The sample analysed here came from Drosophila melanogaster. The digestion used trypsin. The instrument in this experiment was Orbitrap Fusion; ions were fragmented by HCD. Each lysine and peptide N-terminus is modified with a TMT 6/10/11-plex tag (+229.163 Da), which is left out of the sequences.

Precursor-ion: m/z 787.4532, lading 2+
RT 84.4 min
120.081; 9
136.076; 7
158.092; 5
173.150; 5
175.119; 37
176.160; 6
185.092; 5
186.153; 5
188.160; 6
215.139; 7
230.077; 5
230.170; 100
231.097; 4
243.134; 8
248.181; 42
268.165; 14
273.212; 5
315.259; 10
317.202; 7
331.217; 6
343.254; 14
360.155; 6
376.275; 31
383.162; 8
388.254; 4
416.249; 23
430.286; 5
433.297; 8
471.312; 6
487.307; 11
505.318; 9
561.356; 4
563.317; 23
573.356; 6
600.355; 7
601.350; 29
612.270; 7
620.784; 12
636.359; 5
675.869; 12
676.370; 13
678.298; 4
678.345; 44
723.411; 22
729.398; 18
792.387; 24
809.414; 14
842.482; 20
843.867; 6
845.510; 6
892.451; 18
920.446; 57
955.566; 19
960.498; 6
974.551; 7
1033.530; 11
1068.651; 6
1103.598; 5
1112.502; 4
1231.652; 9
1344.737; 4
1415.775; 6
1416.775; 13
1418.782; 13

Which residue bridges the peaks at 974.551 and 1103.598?
Taking the difference yields 129.047, in agreement with glutamate (E), residue mass 129.043.

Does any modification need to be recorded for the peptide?
None to report.

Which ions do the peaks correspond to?
| m/z | ion |
|---|---|
| 175.119 | y1 +R |
| 845.510 | y7 |
| 974.551 | y8 +E |
| 1103.598 | y9 +E |
| 1231.652 | y10 +Q |
| 343.254 | b1 +L |
| 471.312 | b2 +Q |
| 600.355 | b3 +E |
| 729.398 | b4 +E |
| 842.482 | b5 +L |
| 955.566 | b6 +L |
| 1068.651 | b7 +L |
| 158.092 | y1-NH3 |
| 315.259 | a1 |
| 230.170 | intact tag |

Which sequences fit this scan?
LQEELLLTTER (prob. 0.99)